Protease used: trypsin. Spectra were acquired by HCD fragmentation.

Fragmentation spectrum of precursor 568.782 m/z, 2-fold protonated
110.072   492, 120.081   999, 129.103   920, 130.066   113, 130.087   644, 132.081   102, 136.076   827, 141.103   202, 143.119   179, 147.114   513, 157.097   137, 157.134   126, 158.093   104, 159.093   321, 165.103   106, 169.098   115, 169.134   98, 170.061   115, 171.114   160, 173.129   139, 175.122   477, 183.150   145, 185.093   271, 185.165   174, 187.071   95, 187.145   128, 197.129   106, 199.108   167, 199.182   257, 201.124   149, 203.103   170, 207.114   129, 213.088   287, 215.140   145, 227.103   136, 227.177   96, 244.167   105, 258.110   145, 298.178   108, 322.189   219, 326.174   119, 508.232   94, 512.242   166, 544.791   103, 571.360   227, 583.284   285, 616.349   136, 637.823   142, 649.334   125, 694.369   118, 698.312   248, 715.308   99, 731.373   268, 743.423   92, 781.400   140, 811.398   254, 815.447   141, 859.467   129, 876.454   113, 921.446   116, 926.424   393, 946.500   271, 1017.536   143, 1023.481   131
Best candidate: LPDLDSYASR
Est. probability: 99%
Modified residues: none
Calculated mass: 1135.5510 Da
Backbone bonds with an ion: 6 of 9
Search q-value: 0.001
Order taken from the database: S6-S9
Annotation:
y(1) +R 175.122
y(5) 583.284
y(6) +D 698.312
y(7) +L 811.398
y(8) +D 926.424
y(9) +P 1023.481
y(9)++ 512.242
b(3) +LPD 326.174
y(1)-NH3 158.093
a(2) 183.150
a(3) 298.178
Y immonium 136.076